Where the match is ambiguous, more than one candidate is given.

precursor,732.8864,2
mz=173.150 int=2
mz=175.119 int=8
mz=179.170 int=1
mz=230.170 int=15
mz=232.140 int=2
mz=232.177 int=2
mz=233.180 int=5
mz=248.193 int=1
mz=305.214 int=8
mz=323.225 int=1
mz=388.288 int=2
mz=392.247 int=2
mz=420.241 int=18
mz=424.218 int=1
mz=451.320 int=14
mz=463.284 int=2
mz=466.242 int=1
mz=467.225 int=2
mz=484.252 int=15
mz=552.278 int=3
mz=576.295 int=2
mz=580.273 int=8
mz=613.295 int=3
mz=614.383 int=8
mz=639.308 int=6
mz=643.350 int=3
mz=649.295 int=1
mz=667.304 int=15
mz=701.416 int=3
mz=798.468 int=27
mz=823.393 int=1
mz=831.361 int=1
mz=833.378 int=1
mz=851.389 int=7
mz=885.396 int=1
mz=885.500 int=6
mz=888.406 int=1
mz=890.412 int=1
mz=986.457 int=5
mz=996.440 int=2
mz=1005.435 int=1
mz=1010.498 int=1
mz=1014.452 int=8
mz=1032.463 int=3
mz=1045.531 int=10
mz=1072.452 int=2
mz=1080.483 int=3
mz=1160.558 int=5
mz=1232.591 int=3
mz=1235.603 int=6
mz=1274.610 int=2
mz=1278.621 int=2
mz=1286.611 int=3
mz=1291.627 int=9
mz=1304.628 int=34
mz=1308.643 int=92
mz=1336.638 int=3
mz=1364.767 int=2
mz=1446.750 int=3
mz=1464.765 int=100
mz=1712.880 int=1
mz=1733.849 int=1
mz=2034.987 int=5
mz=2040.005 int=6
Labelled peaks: 451.320 = y1 | 614.383 = y2 | 701.416 = y3 | 798.468 = y4 | 885.500 = y5 | 1045.531 = y6 | 420.241 = b1 | 580.273 = b2 | 667.304 = b3 | 851.389 = b5 | 1014.452 = b6 | 649.295 = b3-H2O | 833.378 = b5-H2O | 996.440 = b6-H2O | 392.247 = a1 | 552.278 = a2 | 639.308 = a3 | 823.393 = a5 | 986.457 = a6 | 1464.765 = precursor | 305.214 = tag ion
Proposed sequence: (tmtpro)-DC(cam)SPSYK(tmtpro)
Probability: 99%
Elemental formula: C51[13C]14H103N11[15N]4O20S | Calculated mass: 1463.7576 Da | Error: +0.5 ppm | Intensity explained: 49% | Source protein: Plexin-A1 (PLXNA1, A0A9F2QZ98) | Residues: 92-98

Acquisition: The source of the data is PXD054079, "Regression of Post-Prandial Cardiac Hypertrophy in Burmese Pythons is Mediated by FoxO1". Organism(s): Python bivittatus. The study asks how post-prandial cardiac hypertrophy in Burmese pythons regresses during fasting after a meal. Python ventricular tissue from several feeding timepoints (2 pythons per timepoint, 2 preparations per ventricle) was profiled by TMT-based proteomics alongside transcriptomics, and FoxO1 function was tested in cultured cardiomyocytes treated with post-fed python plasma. Conditions of this sample: material: heart ventricle tissue; mixed: pooled feeding timepoints (TMT multiplex). The digest was prepared with trypsin. Instrument used: Q Exactive HF-X. The peak lists were processed by MaxQuant, which moves fragments of known charge to their 1+ m/z.